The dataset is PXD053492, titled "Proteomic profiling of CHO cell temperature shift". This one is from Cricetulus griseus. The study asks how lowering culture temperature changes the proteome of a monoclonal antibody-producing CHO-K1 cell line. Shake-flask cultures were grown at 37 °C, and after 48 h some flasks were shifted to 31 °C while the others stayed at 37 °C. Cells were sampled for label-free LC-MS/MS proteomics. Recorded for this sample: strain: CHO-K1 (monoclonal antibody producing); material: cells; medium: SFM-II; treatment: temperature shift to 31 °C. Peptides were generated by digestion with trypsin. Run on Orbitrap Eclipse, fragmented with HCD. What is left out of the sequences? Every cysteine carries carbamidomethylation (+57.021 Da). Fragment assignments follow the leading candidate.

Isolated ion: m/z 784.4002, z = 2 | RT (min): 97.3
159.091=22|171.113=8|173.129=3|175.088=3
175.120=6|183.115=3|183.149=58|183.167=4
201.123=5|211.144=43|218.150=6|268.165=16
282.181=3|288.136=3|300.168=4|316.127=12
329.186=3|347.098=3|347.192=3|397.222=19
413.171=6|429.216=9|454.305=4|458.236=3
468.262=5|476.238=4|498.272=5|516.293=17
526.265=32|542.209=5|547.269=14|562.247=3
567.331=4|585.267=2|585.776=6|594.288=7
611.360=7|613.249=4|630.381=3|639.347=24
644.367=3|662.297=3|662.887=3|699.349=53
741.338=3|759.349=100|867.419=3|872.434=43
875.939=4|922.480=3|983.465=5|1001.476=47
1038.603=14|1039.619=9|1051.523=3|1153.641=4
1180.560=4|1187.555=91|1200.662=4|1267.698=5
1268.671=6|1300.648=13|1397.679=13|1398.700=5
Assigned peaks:
- y2, 218.150
- y3, 347.192
- y4, 476.238
- y5, 547.269
- y6, 662.297
- y7, 759.349
- y8, 872.434
- y9, 1001.476
- y10, 1187.555
- y10^2, 594.288
- y11, 1300.648
- y12, 1397.679
- y12^2, 699.349
- b2, 171.113
- b3, 268.165
- b5, 567.331
- y2-NH3, 201.123
- y3-H2O, 329.186
- y7-H2O, 741.338
- y9-H2O, 983.465
- y10-H2O^2, 585.267
- y10-NH3^2, 585.776
- internal-PL-CO, 183.149
- internal-PL, 211.144
- internal-WE-CO, 288.136
- internal-LW, 300.168
- internal-WE, 316.127
- internal-PLW, 397.222
- internal-LWE, 429.216
- internal-PLWE, 526.265
- internal-PDAEE, 542.209
- internal-PDAEEA, 613.249
- internal-PLWEL, 639.347
- imm W, 159.091
Call: AVPLWELPDAEEAK [almost certain, 99%]
Formula: C72H110N16O23; Monoisotopic mass: 1566.7930 Da; Mass error: -4.5 ppm; Intensity explained: 82%; Measured neutral mass: 1566.786 Da; Order not shown by the fragments: A1-V2, A13-K14